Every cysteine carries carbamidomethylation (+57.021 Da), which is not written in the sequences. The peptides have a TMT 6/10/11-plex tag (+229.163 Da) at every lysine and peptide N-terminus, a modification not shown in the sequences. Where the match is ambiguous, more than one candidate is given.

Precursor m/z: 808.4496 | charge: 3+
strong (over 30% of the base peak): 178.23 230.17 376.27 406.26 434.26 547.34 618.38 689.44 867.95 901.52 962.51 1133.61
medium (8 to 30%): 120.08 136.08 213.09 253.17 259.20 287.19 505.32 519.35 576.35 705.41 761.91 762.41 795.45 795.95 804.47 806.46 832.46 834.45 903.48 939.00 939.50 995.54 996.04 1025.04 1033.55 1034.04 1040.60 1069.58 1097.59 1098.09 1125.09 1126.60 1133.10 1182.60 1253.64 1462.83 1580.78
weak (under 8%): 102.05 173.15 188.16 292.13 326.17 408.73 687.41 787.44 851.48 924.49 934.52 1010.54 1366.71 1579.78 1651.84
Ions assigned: 376.27 y1 | 505.32 y2 | 253.17 y2++ | 576.35 y3 | 689.44 y4 | 804.47 y5 | 901.52 y6 | 795.45 y12++ | 903.48 y14++ | 939.00 y15++ | 995.54 y16++ | 287.19 b1 | 434.26 b2 | 547.34 b3 | 618.38 b4 | 705.41 b5 | 834.45 b6 | 962.51 b7 | 1182.60 b9 | 1253.64 b10 | 1366.71 b11 | 761.91 b12++ | 867.95 b14++ | 924.49 b15++ | 787.44 y5-NH3 | 1040.60 y7-NH3 | 687.41 b5-H2O | 259.20 a1 | 406.26 a2 | 519.35 a3 | 806.46 a6 | 934.52 a7 | 213.09 int(PD) | 292.13 int(QY) | 326.17 int(PDL) | 102.05 immonium E | 120.08 immonium F | 136.08 immonium Y | 230.17 cleaved tag | 762.41 b12++ iso1 | 795.95 y12++ iso1
Rank 1: GFLASEQYGALRPDLAEK
Estimated probability: 99%
Mods: only the fixed ones; Molecular formula: C104[13C]8H177N25[15N]2O32; Monoisotopic mass: 2422.3262 Da; Mass error: +0.3 ppm; Matched intensity: 70%; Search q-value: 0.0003; Source protein: 5', 3'-nucleotidase, cytosolic (Nt5c, D3ZWR1)

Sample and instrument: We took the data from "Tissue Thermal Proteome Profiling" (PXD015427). Biological source: Rattus norvegicus. Cleavage enzyme: trypsin. Fragmentation was carried out by HCD, with Q Exactive as the instrument.